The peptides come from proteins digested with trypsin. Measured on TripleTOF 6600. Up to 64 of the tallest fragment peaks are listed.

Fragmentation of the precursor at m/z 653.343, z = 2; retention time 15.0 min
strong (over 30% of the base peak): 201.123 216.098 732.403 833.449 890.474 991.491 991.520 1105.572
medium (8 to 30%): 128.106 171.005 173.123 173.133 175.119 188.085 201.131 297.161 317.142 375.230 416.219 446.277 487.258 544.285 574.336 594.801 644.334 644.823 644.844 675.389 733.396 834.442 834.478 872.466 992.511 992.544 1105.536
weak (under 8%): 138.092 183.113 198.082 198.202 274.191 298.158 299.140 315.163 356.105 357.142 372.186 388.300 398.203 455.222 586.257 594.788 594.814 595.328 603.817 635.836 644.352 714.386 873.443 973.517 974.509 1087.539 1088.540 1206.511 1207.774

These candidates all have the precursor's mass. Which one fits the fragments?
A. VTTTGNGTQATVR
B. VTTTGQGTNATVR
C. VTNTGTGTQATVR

VTNTGTGTQATVR (C).

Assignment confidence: confident
Annotated peaks: 173.133: a2+, 175.119: y1+, 183.113: b2-H2O+, 201.123: b2+, 216.098: int TN, 274.191: y2+, 297.161: b3-H2O+, 298.158: b3-H2O+ M+1, 299.140: int TNT-H2O, 315.163: b3+, 317.142: int TNT, 375.230: y3+, 398.203: b4-H2O+, 416.219: b4+, 446.277: y4+, 455.222: b5-H2O+, 487.258: y10-H2O++, 544.285: y11-H2O++, 574.336: y5+, 594.801: y12-H2O++, 603.817: y12++, 644.334: parent-H2O++, 644.823: parent-NH3++, 644.844: parent-H2O++ M+1, 675.389: y6+, 714.386: y7-H2O+, 732.403: y7+, 733.396: y7+ M+1, 833.449: y8+, 834.442: y8+ M+1, 872.466: y9-H2O+, 873.443: y9-NH3+, 890.474: y9+, 973.517: y10-H2O+, 974.509: y10-NH3+, 991.520: y10+, 992.511: y10+ M+1, 1087.539: y11-H2O+, 1088.540: y11-NH3+, 1105.572: y11+